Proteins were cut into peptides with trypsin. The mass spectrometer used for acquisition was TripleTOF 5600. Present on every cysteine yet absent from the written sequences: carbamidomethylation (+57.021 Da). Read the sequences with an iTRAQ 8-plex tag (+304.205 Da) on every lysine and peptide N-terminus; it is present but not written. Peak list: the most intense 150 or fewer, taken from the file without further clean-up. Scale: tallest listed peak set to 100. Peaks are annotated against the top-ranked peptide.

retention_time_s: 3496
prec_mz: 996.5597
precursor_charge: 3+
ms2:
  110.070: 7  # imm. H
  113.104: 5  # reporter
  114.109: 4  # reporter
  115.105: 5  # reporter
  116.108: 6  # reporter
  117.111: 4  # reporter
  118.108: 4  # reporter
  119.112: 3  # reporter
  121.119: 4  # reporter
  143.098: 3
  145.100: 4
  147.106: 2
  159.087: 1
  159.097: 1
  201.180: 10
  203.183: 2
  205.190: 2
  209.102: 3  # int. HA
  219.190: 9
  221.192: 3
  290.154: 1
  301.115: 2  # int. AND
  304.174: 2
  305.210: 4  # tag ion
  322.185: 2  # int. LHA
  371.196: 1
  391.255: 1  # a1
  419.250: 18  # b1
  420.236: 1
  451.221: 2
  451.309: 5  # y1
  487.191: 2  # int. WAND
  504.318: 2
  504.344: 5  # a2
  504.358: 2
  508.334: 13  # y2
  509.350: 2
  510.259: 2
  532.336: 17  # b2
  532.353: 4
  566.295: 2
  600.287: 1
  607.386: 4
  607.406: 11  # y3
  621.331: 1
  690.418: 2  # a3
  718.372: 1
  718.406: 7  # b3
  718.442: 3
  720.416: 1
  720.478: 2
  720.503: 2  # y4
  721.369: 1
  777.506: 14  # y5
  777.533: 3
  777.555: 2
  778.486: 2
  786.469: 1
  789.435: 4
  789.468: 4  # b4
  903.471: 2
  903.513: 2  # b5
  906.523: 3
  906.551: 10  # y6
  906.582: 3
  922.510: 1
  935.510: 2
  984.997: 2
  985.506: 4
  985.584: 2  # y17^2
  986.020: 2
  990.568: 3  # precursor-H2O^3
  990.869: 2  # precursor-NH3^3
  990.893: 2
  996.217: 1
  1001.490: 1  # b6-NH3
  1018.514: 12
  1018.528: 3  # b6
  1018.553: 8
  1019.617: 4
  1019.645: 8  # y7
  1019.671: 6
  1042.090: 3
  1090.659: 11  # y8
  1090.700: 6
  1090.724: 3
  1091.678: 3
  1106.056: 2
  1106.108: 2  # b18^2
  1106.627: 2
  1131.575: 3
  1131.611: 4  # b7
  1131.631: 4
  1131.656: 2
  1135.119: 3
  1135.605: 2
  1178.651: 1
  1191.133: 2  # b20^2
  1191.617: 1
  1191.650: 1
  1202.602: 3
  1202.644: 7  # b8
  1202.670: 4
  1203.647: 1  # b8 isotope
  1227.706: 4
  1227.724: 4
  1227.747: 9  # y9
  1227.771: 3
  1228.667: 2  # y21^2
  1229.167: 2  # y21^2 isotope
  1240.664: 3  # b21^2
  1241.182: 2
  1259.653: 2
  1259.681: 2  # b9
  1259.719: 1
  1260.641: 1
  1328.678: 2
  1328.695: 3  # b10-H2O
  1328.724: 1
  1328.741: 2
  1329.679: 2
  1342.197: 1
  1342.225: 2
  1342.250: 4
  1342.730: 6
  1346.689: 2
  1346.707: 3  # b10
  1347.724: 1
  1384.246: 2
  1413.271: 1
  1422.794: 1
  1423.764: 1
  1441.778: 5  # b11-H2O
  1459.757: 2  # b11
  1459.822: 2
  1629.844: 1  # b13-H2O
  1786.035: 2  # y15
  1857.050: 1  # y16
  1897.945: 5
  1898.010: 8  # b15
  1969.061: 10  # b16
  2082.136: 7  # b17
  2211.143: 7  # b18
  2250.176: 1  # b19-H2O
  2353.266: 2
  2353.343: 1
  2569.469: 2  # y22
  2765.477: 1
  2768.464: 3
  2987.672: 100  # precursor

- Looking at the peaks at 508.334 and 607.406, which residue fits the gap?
  The spacing comes out at 99.072. That corresponds to valine (V), residue mass 99.068.

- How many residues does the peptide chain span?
  Its length is 23 residues.

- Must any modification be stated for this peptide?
  No, there is none to report.

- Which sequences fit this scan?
  NIWANDLAGSLSTLHALEGIVGK (firm)